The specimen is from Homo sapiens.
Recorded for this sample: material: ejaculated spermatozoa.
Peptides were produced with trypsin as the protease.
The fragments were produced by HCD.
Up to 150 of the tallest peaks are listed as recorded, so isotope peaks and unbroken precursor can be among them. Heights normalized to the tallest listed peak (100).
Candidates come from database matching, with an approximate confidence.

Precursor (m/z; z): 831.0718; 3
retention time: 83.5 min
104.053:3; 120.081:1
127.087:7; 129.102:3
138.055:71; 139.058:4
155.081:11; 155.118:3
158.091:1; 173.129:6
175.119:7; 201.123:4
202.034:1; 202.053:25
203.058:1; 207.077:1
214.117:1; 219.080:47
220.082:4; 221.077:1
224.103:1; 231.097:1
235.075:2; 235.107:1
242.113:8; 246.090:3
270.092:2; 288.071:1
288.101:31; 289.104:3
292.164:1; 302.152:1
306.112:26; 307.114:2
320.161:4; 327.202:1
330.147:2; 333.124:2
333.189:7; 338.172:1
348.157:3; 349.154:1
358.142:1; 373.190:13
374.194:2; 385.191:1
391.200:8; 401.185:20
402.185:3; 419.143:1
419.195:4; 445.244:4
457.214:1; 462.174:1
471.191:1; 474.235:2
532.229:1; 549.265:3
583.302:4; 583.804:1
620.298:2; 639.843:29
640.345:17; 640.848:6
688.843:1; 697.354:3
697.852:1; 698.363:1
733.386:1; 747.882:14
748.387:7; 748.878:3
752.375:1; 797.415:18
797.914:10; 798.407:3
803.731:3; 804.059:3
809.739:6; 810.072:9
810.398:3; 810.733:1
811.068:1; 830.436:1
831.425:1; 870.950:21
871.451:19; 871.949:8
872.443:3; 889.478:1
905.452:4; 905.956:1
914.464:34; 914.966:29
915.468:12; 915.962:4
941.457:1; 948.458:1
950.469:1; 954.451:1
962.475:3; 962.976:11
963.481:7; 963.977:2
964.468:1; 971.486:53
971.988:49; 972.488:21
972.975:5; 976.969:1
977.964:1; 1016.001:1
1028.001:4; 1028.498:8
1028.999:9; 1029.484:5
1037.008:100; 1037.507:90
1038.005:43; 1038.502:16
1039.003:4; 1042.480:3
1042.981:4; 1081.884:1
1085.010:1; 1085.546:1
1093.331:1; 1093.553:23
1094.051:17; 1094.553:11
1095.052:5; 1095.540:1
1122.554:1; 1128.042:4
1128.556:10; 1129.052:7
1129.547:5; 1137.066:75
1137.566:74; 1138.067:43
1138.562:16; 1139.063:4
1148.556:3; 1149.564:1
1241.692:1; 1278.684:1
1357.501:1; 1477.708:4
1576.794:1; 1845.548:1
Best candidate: AM[+15.9949]SIMNSFVTDIFERIASEASR (99%)
Monoisotopic mass: 2490.1883 Da | Share of listed intensity explained: 84% | Backbone bonds with an ion: 17 of 21 | Source protein: Histone H2B type 1-A (H2BC1, Q96A08) | Protein positions: 60-81 | Taxon: Homo sapiens | Precursor neutral mass: 2490.194 Da
Marked peaks:
175.119: y1
333.189: y3
549.265: y5
620.298: y6
733.386: y7
889.478: y8
445.244: y8(2+)
583.302: y10(2+)
1278.684: y11
639.843: y11(2+)
697.354: y12(2+)
747.882: y13(2+)
797.415: y14(2+)
870.950: y15(2+)
914.464: y16(2+)
971.486: y17(2+)
1037.008: y18(2+)
1093.553: y19(2+)
1137.066: y20(2+)
219.080: b2
306.112: b3
419.195: b4
158.091: y1-NH3
688.843: y12-NH3(2+)
1576.794: y14-NH3
905.452: y16-H2O(2+)
962.475: y17-H2O(2+)
1028.001: y18-H2O(2+)
1028.498: y18-NH3(2+)
1128.556: y20-NH3(2+)
155.081: b2-CH4SO
242.113: b3-CH4SO
288.101: b3-H2O
401.185: b4-H2O
532.229: b5-H2O
962.976: b17-H2O(2+)
391.200: a4
809.739: parent-CH4SO(3+)
173.129: internal SI-CO
201.123: internal SI
235.075: internal M[+15.9949]S
235.107: internal SF
246.090: internal MN
330.147: internal M[+15.9949]SI-H2O
333.124: internal MNS
348.157: internal M[+15.9949]SI
104.053: imm. M
120.081: imm. F
220.082: b2+i
289.104: b3-H2O+i
307.114: b3+i
402.185: b4-H2O+i
583.804: y10(2+)+i
640.345: y11(2+)+i
640.848: y11(2+)+2i
697.852: y12(2+)+i
748.387: y13(2+)+i
797.914: y14(2+)+i
810.072: parent-CH4SO(3+)+i
871.451: y15(2+)+i
871.949: y15(2+)+2i
872.443: y15(2+)+3i
905.956: y16-H2O(2+)+i
914.966: y16(2+)+i
915.468: y16(2+)+2i
915.962: y16(2+)+3i
963.481: b17-H2O(2+)+i
963.977: b17-H2O(2+)+2i
971.988: y17(2+)+i
972.488: y17(2+)+2i
1028.999: y18-NH3(2+)+i
1037.507: y18(2+)+i
1038.005: y18(2+)+2i
1038.502: y18(2+)+3i
1094.051: y19(2+)+i
1094.553: y19(2+)+2i
1095.052: y19(2+)+3i
1129.052: y20-NH3(2+)+i
1129.547: y20-NH3(2+)+2i
1137.566: y20(2+)+i
1138.067: y20(2+)+2i
1138.562: y20(2+)+3i